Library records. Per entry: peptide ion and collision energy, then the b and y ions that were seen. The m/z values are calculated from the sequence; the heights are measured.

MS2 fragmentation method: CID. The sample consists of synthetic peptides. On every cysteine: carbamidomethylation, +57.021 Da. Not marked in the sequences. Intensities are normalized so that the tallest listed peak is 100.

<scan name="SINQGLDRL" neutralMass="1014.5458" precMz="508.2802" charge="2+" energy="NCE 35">
<mz>928.521 884.458 815.437 728.357 701.394 613.330 573.336 516.314 464.764 443.225 442.733 408.222 403.230 351.201 315.166 288.203 287.171 258.661 201.123</mz>
<y>1 5 80 5 23 4 69 11 3 26 25 100 23 2 8 11 1 1 19</y>
<assignment>"y8" "b8" "y7" "b7" "y6" "b6" "y5" "y4" "y8++" "b4" "b8++" "y7++" "y3" "y6++" "b3" "y2" "y5++" "y4++" "b2"</assignment>
</scan>

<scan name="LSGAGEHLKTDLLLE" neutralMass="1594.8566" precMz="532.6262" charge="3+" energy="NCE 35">
<mz>1335.727 1222.643 1109.559 1081.625 994.532 944.566 893.484 831.482 765.389 741.894 724.909 703.387 698.378 669.867 668.367 652.305 634.348 611.825 605.838 602.340 555.283 541.316 515.246 497.769 487.313 472.787 447.246 416.245 386.203 383.198 374.229 329.182 326.656 261.145 258.145 201.123</mz>
<y>1 1 1 1 1 1 1 1 2 58 100 1 61 15 59 2 7 9 5 1 2 1 6 3 3 1 2 1 1 1 2 1 1 14 1 7</y>
<assignment>"b13" "b12" "b11" "y9" "b10" "y8" "b9" "y7" "b8" "y14++" "b14++" "y6" "y13++" "y12++" "b13++" "b7" "y11++" "b12++" "y10++" "y5" "b11++" "y9++" "b6" "b10++" "y4" "y8++" "b9++" "y7++" "b5" "b8++" "y3" "b4" "b7++" "y2" "b3" "b2"</assignment>
</scan>

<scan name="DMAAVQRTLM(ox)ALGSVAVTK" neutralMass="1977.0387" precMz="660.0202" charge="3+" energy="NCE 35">
<mz>1589.904 1317.665 1206.676 1204.581 1133.544 1105.629 992.544 986.509 916.474 873.425 866.493 865.950 845.509 830.974 816.416 795.456 780.897 774.472 772.377 745.922 687.847 681.892 616.276 604.366 603.842 602.794 567.276 553.318 517.334 496.776 493.758 488.217 437.216 423.258 418.266 389.149 347.229 331.198 318.112 259.171 248.160 247.075</mz>
<y>1 1 1 2 1 1 2 2 10 3 16 3 7 5 14 10 4 5 8 15 15 4 5 33 33 100 36 5 6 3 1 4 1 1 6 2 5 1 2 1 4 1</y>
<assignment>"y15" "b12" "y12" "b11" "b10" "y11" "y10" "b9" "b18++" "b8" "y17++" "b17++" "y9" "y16++" "b16++" "y15++" "b15++" "y8" "b7" "y14++" "b13++" "y13++" "b6" "y6" "y12++" "b11++" "b10++" "y11++" "y5" "y10++" "b9++" "b5" "b8++" "y9++" "y4" "b4" "y3" "y7++" "b3" "y5++" "y2" "b2"</assignment>
</scan>

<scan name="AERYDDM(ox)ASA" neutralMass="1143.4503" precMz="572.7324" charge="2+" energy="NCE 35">
<mz>1073.420 1055.410 968.378 944.378 897.341 788.277 750.305 635.278 625.213 537.214 528.209 510.186 484.693 472.693 449.174 395.159 375.656 357.188 248.124 201.087 177.087</mz>
<y>1 1 26 2 9 2 4 4 1 1 100 6 17 1 4 2 1 3 2 1 5</y>
<assignment>"y9" "b9" "b8" "y8" "b7" "y7" "b6" "b5" "y6" "y9++" "b9++" "y5" "b8++" "y8++" "b7++" "y4" "b6++" "b3" "y3" "b2" "y2"</assignment>
</scan>

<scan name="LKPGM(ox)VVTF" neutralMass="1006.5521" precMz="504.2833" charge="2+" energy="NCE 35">
<mz>894.475 842.480 766.380 741.433 669.328 642.364 612.306 543.296 465.271 447.741 421.744 396.261 371.220 366.202 339.239 267.134 242.186 166.086</mz>
<y>1 8 100 20 1 2 1 2 1 1 5 1 1 1 15 16 38 5</y>
<assignment>"y8" "b8" "y7" "b7" "y6" "b6" "y5" "b5" "y4" "y8++" "b8++" "b4" "b7++" "y3" "b3" "y2" "b2" "y1"</assignment>
</scan>

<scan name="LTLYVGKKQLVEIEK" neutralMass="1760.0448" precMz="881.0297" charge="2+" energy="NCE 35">
<mz>1614.947 1546.920 1485.904 1433.836 1372.820 1270.773 1243.777 1171.704 1144.709 1114.683 1031.625 986.588 903.566 858.493 824.488 807.977 775.471 773.964 743.456 730.435 717.422 686.914 647.376 635.890 622.392 617.350 590.355 586.356 557.845 518.282 516.316 491.286 452.287 389.239 388.239 328.223 276.155</mz>
<y>3 2 18 16 27 34 43 100 16 21 8 49 14 73 55 66 12 47 22 19 17 2 5 13 8 20 11 4 3 22 5 13 3 14 2 3 4</y>
<assignment>"b14" "y13" "b13" "y12" "b12" "y11" "b11" "y10" "b10" "y9" "b9" "y8" "b8" "y7" "y14++" "b14++" "b7" "y13++" "b13++" "y6" "y12++" "b12++" "b6" "y11++" "b11++" "y5" "b5" "y10++" "y9++" "y4" "b9++" "b4" "b8++" "y3" "b7++" "b3" "y2"</assignment>
</scan>

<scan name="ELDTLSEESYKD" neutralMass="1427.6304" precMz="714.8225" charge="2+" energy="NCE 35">
<mz>1299.595 1295.600 1186.511 1167.505 1071.484 1004.442 970.436 917.410 857.352 788.367 770.320 659.325 650.301 648.304 641.278 593.759 572.293 536.246 512.235 459.209 429.180 425.203 358.161 262.140 243.134</mz>
<y>1 1 19 16 11 4 22 9 100 4 26 5 1 9 33 2 22 36 22 7 1 10 3 13 3</y>
<assignment>"y11" "b11" "y10" "b10" "y9" "b9" "y8" "b8" "y7" "b7" "y6" "b6" "y11++" "b11++" "y5" "y10++" "b5" "y9++" "y4" "b4" "y7++" "y3" "b3" "y2" "b2"</assignment>
</scan>

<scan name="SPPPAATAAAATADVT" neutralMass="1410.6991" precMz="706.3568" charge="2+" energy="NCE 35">
<mz>1324.674 1292.648 1227.622 1193.580 1130.569 1078.553 1033.516 1007.516 962.479 906.468 891.442 835.431 790.394 764.394 719.357 693.357 648.320 622.320 577.283 521.272 506.246 450.235 405.198 379.198 334.161 282.145 219.134</mz>
<y>1 2 1 100 1 24 1 22 11 92 15 58 8 28 10 12 31 12 28 15 47 7 8 1 5 1 3</y>
<assignment>"y15" "b15" "y14" "b14" "y13" "b13" "y12" "b12" "y11" "b11" "y10" "b10" "y9" "b9" "y8" "b8" "y7" "b7" "y6" "b6" "y5" "b5" "y4" "b4" "y3" "b3" "y2"</assignment>
</scan>

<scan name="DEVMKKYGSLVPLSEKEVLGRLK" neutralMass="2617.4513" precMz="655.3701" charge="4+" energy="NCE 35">
<mz>1467.889 1460.782 1368.821 1347.698 1271.768 1250.645 1236.680 1187.698 1158.684 1151.577 1073.577 1072.644 1071.652 1038.492 1017.035 1008.596 967.501 951.460 944.549 942.609 902.979 894.439 863.017 838.932 834.506 824.789 814.515 792.135 790.990 774.411 759.112 735.061 734.448 731.376 716.054 685.472 684.914 678.359 674.352 672.733 645.336 636.388 630.035 625.826 603.281 602.322 586.404 579.846 576.292 559.624 556.673 536.330 519.750 516.609 489.968 487.599 476.234 475.186 473.319 471.808 456.945 449.904 447.723 417.553 416.298 407.761 384.530 366.191 357.889 346.836 344.145 343.240 317.825 314.875 302.144 298.818 293.705 272.176 260.197 245.077 244.463 237.163 229.162 196.139</mz>
<y>1 1 1 1 1 7 1 1 1 1 1 1 1 1 1 8 2 3 12 3 5 3 15 6 9 10 16 42 8 4 29 22 22 10 22 100 77 5 5 7 5 15 8 6 6 4 19 15 2 2 3 3 1 1 3 2 2 3 18 6 20 1 3 1 1 4 1 1 1 1 12 2 1 1 1 1 1 1 2 19 2 1 1 1</y>
<assignment>"y13" "b13" "y12" "b12" "y11" "b11" "b22++" "y21++" "y10" "b10" "b19++" "y19++" "y9" "b9" "b18++" "y18++" "b17++" "b8" "y17++" "y8" "b16++" "b7" "y16++" "b15++" "y15++" "b22+++" "y7" "y21+++" "y14++" "b14++" "y20+++" "b20+++" "y13++" "b6" "b19+++" "y6" "y12++" "b18+++" "b12++" "y18+++" "b17+++" "y11++" "y17+++" "b11++" "b5" "b16+++" "y5" "y10++" "b10++" "b15+++" "y15+++" "y9++" "b9++" "b14+++" "y13+++" "b13+++" "b8++" "b4" "y4" "y8++" "y12+++" "b12+++" "b7++" "b11+++" "y3" "y7++" "b10+++" "b6++" "y9+++" "b9+++" "b3" "y6++" "b8+++" "y8+++" "b5++" "b7+++" "y5++" "y7+++" "y2" "b2" "b6+++" "y4++" "y6+++" "y5+++"</assignment>
</scan>

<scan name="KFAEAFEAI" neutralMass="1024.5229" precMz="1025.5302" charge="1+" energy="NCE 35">
<mz>897.435 894.436 823.398 750.367 694.356 679.330 550.287 547.287 479.250 476.250 347.208 332.182</mz>
<y>2 100 60 2 29 2 1 13 1 8 2 1</y>
<assignment>"y8" "b8" "b7" "y7" "b6" "y6" "y5" "b5" "y4" "b4" "b3" "y3"</assignment>
</scan>